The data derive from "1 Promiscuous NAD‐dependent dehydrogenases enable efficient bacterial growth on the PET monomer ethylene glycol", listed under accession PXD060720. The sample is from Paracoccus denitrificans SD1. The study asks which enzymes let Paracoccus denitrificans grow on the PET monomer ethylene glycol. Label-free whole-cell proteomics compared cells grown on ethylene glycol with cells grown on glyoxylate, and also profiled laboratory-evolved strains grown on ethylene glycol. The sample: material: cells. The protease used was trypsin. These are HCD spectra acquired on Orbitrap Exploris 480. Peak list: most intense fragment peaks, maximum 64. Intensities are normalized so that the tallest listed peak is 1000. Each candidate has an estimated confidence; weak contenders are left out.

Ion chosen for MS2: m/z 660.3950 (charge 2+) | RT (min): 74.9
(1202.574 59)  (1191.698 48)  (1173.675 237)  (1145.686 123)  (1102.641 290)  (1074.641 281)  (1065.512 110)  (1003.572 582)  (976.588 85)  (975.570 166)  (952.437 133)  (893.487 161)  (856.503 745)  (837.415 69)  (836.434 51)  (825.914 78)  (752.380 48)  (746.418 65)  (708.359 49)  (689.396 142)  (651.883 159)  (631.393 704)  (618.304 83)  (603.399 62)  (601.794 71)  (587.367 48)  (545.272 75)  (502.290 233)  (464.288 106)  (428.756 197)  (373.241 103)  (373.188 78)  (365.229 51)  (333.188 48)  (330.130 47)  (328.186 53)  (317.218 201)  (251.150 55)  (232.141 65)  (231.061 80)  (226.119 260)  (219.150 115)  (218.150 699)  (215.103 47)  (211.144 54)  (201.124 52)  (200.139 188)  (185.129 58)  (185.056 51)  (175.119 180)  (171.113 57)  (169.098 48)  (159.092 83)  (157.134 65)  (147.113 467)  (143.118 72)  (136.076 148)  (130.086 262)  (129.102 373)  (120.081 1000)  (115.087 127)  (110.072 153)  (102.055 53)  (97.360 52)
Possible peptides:
- RLFTLPQFVAK 99%
Mods: none; Monoisotopic mass: 1318.7761 Da; Precursor mass error: -0.5 ppm; Matched intensity: 71%; Organism: Paracoccus denitrificans; Neutral mass: 1318.775 Da; Order not fixed by the main ion series: R1-L5, P6-Q7
Fragment ions: [(120.081, "immonium F"), (856.503, "b7"), (631.393, "b5"), (218.150, "y2"), (1003.572, "b8"), (147.113, "y1"), (129.102, "y1-H2O"), (1102.641, "b9"), (1074.641, "a9"), (130.086, "y1-NH3"), (226.119, "int PQ"), (1173.675, "b10"), (502.290, "b8++"), (317.218, "y3"), (428.756, "b7++"), (200.139, "y2-H2O"), (651.883, "precursor-NH3++"), (689.396, "y6"), (1145.686, "a10"), (464.288, "y4"), (373.188, "int PQF"), (143.118, "int VA-CO"), (603.399, "a5"), (171.113, "int VA"), (211.144, "int LP"), (201.124, "y2-NH3")]
Probably co-isolated: DDVFTSIHIDEYEVAAR/3 at m/z 660.65, with y1 175.119, b2 231.061, b3 330.130, y7 837.415, y8 952.437, y10 1202.574